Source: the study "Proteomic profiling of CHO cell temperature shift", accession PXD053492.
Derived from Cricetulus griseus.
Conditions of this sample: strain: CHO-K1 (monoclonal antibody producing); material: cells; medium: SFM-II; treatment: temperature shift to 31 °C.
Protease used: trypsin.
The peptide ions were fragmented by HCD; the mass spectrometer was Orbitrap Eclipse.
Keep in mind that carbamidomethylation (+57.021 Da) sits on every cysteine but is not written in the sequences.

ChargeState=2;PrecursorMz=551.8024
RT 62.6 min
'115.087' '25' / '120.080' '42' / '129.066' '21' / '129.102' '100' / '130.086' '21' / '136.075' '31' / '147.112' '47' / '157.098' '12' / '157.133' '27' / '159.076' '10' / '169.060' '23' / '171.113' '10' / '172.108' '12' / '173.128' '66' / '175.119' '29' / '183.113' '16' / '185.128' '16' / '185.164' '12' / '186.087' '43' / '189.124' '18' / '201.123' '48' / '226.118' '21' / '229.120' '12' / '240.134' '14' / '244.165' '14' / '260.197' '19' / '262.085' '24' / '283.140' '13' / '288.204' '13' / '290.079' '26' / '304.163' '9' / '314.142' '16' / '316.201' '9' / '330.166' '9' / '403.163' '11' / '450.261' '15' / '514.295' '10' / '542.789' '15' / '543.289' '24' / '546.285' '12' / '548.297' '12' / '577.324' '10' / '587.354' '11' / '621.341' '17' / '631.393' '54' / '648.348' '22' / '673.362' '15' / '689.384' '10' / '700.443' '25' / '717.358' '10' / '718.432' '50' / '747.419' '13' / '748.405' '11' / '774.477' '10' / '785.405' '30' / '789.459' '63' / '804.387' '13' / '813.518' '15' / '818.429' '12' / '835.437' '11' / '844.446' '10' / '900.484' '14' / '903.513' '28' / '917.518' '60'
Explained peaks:
m/z 120.080: imm F
m/z 169.060: b2-NH3
m/z 175.119: y1
m/z 186.087: b2
m/z 288.204: y2
m/z 314.142: b3
m/z 316.201: y5^2
m/z 450.261: y8-H2O^2
m/z 543.289: p-NH3^2
m/z 631.393: y5
m/z 718.432: y6
m/z 789.459: y7
m/z 900.484: y8-NH3
m/z 917.518: y8
Best hit: GQQASPFVLR (confidence 99%)
Modified residues: none
Observed mass: 1101.590 Da